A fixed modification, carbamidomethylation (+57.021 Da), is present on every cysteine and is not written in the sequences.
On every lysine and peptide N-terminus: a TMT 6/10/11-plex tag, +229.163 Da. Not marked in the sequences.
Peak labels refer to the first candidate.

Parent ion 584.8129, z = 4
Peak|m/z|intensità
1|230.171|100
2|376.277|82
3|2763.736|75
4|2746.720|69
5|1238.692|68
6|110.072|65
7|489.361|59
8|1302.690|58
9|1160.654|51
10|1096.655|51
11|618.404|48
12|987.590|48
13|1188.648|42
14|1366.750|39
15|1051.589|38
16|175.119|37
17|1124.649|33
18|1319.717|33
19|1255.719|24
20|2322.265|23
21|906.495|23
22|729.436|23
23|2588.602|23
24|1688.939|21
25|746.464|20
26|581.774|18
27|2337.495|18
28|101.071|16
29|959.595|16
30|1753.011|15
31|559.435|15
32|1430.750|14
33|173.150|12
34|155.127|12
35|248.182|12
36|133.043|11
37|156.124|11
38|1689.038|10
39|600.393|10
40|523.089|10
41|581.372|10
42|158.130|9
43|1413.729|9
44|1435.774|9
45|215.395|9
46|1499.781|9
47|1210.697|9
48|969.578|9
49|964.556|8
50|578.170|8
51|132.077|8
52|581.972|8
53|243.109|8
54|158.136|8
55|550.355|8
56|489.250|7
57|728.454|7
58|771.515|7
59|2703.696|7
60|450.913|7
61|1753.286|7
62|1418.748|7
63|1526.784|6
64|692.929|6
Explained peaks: Imm-Q 101.071; Imm-H 110.072; Imm-C(cam) 133.043; intact tag 230.171; y1 376.277; y2 489.361; a1 559.435; y3-H2O 600.393; y3 618.404; y4-H2O 728.454; y4-NH3 729.436; y4 746.464; y5 906.495; b4 964.556; b5-CH4SO 987.590; b5 1051.589; b6-CH4SO 1124.649; a6 1160.654; b6 1188.648; b7-CH4SO 1238.692; b7 1302.690; b8-CH4SO 1366.750; b8-NH3 1413.729; b8 1430.750; b9-CH4SO 1526.784
Top hit: KM[Oxidation]ETSHNQCQELK (confidence 0.99)
Modifications: oxidation on M2
Monoisotopic mass: 2335.2233 Da
Precursor error: -0.3 ppm
Protein: CAP-Gly domain-containing linker protein 1 (CLIP1, P30622)
Protein positions: 1014-1026
Measured neutral mass: 2335.222 Da

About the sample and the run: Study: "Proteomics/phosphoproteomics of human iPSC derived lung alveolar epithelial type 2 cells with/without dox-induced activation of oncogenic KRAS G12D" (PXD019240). The origin of the sample is Homo sapiens. Sample conditions: strain: iPSC line with NKX2-1 GFP and SFTPC tdTomato reporters; material: iPSC-derived alveolar epithelial type 2 cells; genotype: doxycycline-inducible KRAS G12D in AAVS1; extract: whole proteome; tmt mix: doxycycline vs vehicle. The protease here was trypsin. These spectra were measured on Q Exactive HF-X. Fragments with a clear isotope pattern were recalculated as singly charged ions.